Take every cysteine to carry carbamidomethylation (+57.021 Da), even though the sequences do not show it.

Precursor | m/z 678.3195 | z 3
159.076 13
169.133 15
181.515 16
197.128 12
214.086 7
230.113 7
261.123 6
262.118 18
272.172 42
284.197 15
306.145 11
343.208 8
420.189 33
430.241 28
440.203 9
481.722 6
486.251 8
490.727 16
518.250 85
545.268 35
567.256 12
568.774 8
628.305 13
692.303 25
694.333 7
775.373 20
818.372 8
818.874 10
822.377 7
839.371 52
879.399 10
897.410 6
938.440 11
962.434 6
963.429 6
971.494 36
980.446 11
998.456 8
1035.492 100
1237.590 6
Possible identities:
1) SAFNFTQTTPVFM(ox)DSAPR - 0.99
Modifications: oxidation on M13
Formula: C90H133N23O29S
Monoisotopic mass: 2031.9360 Da
Precursor error: +0.3 ppm
Explained intensity: 84%
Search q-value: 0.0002
Protein's organism: Chlamydomonas reinhardtii
Neutral mass: 2031.937 Da
Matched peaks: 272.172: y2, 343.208: y3, 430.241: y4, 545.268: y5, 692.303: y6, 839.371: y7, 938.440: y8, 1035.492: y9, 518.250: y9 2+, 568.774: y10 2+, 1237.590: y11, 159.076: b2, 306.145: b3, 420.189: b4, 567.256: b5, 897.410: b8, 998.456: b9, 628.305: y6-CH4SO, 775.373: y7-CH4SO, 971.494: y9-CH4SO, 486.251: y9-CH4SO 2+, 879.399: b8-H2O, 980.446: b9-H2O, 169.133: int(PV-CO), 197.128: int(PV), 230.113: int(TQ), 262.118: int(FN)

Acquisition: Organism: Chlamydomonas reinhardtii. Conditions of this sample: strain: CC-4422 (dhc1b-3, mt+); genotype: dhc1b-3 temperature-sensitive dynein-2 heavy chain mutant; material: cilia; treatment: 34 °C for 10 hours, in situ DSSO cross-linking; medium: Tris-acetate-phosphate (TAP); extract: DSSO cross-linked peptides, size exclusion chromatography fraction; fraction: SEC C4. Enzyme used for proteolysis: trypsin. Note that the instrument was Orbitrap Eclipse.